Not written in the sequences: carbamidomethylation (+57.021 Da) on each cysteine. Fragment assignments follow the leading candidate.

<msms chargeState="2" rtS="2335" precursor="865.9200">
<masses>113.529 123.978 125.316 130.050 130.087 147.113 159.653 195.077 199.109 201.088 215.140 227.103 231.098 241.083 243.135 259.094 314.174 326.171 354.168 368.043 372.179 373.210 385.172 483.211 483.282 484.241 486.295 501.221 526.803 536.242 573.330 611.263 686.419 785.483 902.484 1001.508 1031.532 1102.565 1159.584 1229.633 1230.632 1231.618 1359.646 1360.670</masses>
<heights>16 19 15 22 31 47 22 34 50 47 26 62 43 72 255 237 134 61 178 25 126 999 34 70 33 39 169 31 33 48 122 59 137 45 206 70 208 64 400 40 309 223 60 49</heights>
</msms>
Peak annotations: 147.113 y1+, 373.210 y3+, 486.295 y4+, 573.330 y5+, 686.419 y6+, 902.484 y8+, 1031.532 y9+, 1102.565 y10+, 1159.584 y11+, 1230.632 y12+, 259.094 b2+, 372.179 b3+, 501.221 b4+, 130.087 y1-NH3+, 241.083 b2-H2O+, 354.168 b3-H2O+, 483.211 b4-H2O+, 611.263 b6-H2O+, 231.098 a2+, 199.109 internal PE-CO, 201.088 internal EA, 215.140 internal EL-CO, 227.103 internal PE, 243.135 internal EL, 314.174 internal LEA
Candidate sequences:
- EELEAGAESELSLPEK (confidence 0.99)
Modified residues: none | Monoisotopic mass: 1729.8258 Da | Share of listed intensity explained: 82% | Order taken from the database: S9-E10, P14-E15

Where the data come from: The sample is from Homo sapiens. The fragmentation method was HCD.